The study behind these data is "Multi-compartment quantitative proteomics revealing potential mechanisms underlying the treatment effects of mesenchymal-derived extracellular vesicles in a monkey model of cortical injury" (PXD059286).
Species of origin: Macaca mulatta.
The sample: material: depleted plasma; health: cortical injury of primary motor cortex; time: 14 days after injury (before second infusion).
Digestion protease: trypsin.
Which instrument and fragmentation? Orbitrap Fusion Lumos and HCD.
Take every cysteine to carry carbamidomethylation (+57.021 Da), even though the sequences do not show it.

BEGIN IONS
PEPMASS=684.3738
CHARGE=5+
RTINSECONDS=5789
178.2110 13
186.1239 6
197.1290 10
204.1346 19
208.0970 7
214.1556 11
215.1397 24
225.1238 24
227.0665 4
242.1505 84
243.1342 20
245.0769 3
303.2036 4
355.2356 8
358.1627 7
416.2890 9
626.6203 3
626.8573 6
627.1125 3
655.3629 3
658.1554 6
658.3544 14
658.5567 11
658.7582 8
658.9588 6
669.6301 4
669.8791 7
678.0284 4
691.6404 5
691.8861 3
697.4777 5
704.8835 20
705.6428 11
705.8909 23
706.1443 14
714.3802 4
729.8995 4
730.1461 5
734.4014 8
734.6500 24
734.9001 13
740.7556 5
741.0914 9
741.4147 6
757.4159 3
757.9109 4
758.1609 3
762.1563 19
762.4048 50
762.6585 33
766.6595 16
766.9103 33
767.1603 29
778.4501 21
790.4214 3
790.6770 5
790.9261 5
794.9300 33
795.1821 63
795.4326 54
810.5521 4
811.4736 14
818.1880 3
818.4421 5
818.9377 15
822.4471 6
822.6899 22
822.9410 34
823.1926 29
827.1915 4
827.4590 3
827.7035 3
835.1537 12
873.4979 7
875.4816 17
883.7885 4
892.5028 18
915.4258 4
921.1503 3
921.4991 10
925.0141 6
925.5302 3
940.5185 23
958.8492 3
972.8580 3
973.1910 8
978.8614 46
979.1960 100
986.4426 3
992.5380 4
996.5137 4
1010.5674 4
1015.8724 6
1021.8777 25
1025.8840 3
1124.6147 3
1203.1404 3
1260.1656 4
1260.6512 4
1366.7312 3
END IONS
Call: IQIEDGSGDAVLSRKVLLDGVQNPRPEDLVGK
Confidence in the match: 0.99
PTMs: none; Chemical formula: C147H249N43O50; Calculated mass: 3416.8263 Da; Error: +1.8 ppm; Explained intensity: 39%; Measured neutral mass: 3416.833 Da
Peak annotations:
979.1960: y28^3+ isotope
242.1505: b2
978.8614: y28^3+
1021.8777: y29^3+
225.1238: b2-NH3
940.5185: y27^3+
778.4501: y21^3+
704.8835: y13^2+
204.1346: y2
892.5028: y25^3+
875.4816: y16^2+
818.9377: y15^2+
811.4736: y22^3+
835.1537: y23^3+
214.1556: a2
416.2890: y4
741.0914: y20^3+ isotope
355.2356: b3
873.4979: y24^3+
358.1627: int. IED
186.1239: y2-H2O
925.0141: y17^2+
740.7556: y20^3+
1010.5674: y9
303.2036: y3
1124.6147: y10
757.4159: y7
986.4426: b10